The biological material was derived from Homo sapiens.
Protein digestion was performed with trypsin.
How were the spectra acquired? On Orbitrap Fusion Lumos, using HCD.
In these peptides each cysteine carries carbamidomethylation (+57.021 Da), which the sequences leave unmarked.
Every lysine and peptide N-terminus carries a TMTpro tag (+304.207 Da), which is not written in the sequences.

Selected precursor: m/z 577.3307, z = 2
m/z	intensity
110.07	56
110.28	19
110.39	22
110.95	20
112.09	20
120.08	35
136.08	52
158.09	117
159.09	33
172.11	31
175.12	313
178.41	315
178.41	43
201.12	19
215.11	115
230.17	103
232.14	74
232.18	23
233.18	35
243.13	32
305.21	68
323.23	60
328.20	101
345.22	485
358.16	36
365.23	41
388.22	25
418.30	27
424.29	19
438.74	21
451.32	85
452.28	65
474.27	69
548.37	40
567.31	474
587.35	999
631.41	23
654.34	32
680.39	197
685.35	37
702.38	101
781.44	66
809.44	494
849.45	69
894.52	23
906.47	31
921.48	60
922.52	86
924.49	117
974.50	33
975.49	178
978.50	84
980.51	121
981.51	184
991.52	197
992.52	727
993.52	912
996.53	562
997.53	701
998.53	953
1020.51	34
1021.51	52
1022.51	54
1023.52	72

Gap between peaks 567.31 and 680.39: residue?
The gap comes to 113.08. The residue that fits is leucine or isoleucine (L/I), residue mass 113.08.

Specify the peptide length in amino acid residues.
Its length is 7 residues.

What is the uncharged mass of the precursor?
Result 1152.647 Da; calc: (m/z − 1.00728) × 2.

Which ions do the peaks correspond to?
587.35 -> y5, 809.44 -> b4, 345.22 -> y3, 567.31 -> b2, 175.12 -> y1, 680.39 -> b3, 158.09 -> y1-NH3, 215.11 -> y2-NH3, 328.20 -> y3-NH3, 702.38 -> y6, 922.52 -> b5, 232.14 -> y2, 474.27 -> y4, 305.21 -> cleaved tag, 781.44 -> a4, 452.28 -> b1, 685.35 -> y6-NH3, 358.16 -> int. DIE, 120.08 -> F immonium, 894.52 -> a5, 112.09 -> R-NH3 immonium, 424.29 -> a1

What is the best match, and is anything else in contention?
FDIEIGR
P(correct): 85%
Alternative assignments: FDIELGR (confidence 10%)
Mass alone cannot separate the I and L versions.

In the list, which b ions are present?
b1, b2, b3, b4 and b5.

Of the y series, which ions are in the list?
y1, y2, y3, y4, y5 and y6.

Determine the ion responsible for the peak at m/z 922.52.
That peak, m/z 922.52, is b5: the first 5 residues (FDIEI), charge 1+.